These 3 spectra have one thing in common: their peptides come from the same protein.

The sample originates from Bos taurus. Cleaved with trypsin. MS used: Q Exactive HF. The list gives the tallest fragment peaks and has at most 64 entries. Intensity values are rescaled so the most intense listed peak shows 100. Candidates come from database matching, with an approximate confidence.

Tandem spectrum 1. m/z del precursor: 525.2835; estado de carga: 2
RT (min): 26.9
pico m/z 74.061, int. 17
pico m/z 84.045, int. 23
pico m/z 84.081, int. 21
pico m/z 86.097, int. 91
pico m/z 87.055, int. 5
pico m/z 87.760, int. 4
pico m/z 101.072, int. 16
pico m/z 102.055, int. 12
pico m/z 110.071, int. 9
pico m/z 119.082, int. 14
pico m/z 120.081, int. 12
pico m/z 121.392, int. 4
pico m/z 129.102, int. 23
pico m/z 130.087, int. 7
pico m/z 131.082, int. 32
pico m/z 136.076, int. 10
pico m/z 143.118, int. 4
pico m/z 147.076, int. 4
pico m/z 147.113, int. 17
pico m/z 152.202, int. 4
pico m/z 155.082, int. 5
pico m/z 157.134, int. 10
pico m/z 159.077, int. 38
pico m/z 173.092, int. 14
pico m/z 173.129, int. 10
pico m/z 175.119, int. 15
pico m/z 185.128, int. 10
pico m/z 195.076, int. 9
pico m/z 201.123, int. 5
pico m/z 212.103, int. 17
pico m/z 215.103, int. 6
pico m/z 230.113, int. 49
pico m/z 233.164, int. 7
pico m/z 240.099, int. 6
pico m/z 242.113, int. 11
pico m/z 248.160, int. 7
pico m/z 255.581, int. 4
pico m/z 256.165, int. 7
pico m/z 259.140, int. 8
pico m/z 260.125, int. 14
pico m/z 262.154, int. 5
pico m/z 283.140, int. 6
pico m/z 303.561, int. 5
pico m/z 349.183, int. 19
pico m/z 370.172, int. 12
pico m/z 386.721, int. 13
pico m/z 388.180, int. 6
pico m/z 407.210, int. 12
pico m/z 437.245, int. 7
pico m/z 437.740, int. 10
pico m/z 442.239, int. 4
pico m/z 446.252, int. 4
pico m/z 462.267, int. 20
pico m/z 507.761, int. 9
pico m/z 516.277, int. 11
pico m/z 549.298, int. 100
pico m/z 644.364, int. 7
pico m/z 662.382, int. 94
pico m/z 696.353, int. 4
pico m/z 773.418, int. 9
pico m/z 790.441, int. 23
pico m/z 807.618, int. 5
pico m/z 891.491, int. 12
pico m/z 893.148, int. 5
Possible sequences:
1) SATQLSLSSR | firm, 99%
Ions assigned:
* 175.119 = y1
* 262.154 = y2
* 349.183 = y3
* 462.267 = y4
* 549.298 = y5
* 662.382 = y6
* 790.441 = y7
* 891.491 = y8
* 446.252 = y8²⁺
* 159.077 = b2
* 260.125 = b3
* 388.180 = b4
* 773.418 = y7-NH3
* 386.721 = y7-H2O²⁺
* 437.245 = y8-H2O²⁺
* 437.740 = y8-NH3²⁺
* 242.113 = b3-H2O
* 370.172 = b4-H2O
* 131.082 = a2
* 516.277 = p-H2O²⁺
* 155.082 = internal AT-H2O
* 173.092 = internal AT
* 173.129 = internal LS-CO
* 201.123 = internal LS
* 212.103 = internal TQ-H2O
* 230.113 = internal TQ
* 74.061 = Imm-T
* 84.045 = Imm-Q-NH3
* 86.097 = Imm-L/I
* 101.072 = Imm-Q

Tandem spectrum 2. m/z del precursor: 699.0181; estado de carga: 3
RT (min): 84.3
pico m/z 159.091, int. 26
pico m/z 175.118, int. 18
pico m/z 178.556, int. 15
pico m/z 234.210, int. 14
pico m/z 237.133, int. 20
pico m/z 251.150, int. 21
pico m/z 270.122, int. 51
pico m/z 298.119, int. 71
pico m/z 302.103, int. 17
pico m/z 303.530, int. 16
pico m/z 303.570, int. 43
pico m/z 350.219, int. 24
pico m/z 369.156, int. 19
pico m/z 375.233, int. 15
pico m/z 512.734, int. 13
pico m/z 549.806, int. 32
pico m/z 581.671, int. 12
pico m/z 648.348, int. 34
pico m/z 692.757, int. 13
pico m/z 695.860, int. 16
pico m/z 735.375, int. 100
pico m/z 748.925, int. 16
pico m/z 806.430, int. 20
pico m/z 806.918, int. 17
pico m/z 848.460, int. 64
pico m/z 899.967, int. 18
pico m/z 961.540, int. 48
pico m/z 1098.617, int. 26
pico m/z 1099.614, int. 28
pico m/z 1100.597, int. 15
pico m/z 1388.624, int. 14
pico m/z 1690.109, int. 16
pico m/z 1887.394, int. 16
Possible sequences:
1) (pyro)-QWADDWLVHLISPNVYR | firm, 99%
Ions assigned:
* 175.118 = y1
* 648.348 = y5
* 735.375 = y6
* 848.460 = y7
* 961.540 = y8
* 1098.617 = y9
* 549.806 = y9²⁺
* 748.925 = y12²⁺
* 806.430 = y13²⁺
* 298.119 = b2
* 369.156 = b3
* 270.122 = a2
* 237.133 = internal VH
* 251.150 = internal HL
* 350.219 = internal LVH
* 159.091 = Imm-W
* 1099.614 = y9+i

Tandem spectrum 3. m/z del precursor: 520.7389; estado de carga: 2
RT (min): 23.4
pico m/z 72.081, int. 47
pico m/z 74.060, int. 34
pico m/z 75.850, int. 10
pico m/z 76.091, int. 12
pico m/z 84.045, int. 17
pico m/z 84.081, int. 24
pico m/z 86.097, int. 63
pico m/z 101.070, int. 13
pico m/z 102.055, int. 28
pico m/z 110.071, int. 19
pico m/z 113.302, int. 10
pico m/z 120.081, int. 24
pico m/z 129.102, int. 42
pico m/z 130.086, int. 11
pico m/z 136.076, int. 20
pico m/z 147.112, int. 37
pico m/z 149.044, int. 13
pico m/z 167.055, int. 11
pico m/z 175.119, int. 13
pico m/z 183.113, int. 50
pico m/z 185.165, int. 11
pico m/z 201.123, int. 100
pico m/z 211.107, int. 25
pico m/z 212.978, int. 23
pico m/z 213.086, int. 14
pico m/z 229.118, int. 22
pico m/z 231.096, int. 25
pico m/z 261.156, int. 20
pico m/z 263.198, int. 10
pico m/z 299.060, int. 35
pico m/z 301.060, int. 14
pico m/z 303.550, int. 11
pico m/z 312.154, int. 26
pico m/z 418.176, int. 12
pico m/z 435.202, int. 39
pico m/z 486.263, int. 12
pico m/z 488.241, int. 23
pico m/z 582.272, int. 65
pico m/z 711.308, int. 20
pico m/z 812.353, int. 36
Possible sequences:
1) EVTEFC(pam)NK | firm, 99%
Ions assigned:
* 147.112 = y1
* 261.156 = y2
* 435.202 = y3
* 582.272 = y4
* 711.308 = y5
* 812.353 = y6
* 229.118 = b2
* 129.102 = y1-H2O
* 130.086 = y1-NH3
* 418.176 = y3-NH3
* 211.107 = b2-H2O
* 312.154 = b3-H2O
* 102.055 = a1
* 201.123 = a2
* 213.086 = internal TE-H2O
* 231.096 = internal TE
* 72.081 = Imm-V
* 74.060 = Imm-T
* 84.045 = Imm-E-H2O
* 84.081 = Imm-K-NH3
* 120.081 = Imm-F

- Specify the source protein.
  Prostaglandin E synthase 2 (PTGES2, Q66LN0).

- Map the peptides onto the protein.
  SATQLSLSSR (87-96), EVTEFCNK (198-205), QWADDWLVHLISPNVYR (233-249).

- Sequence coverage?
  35 out of 372 residues (9%).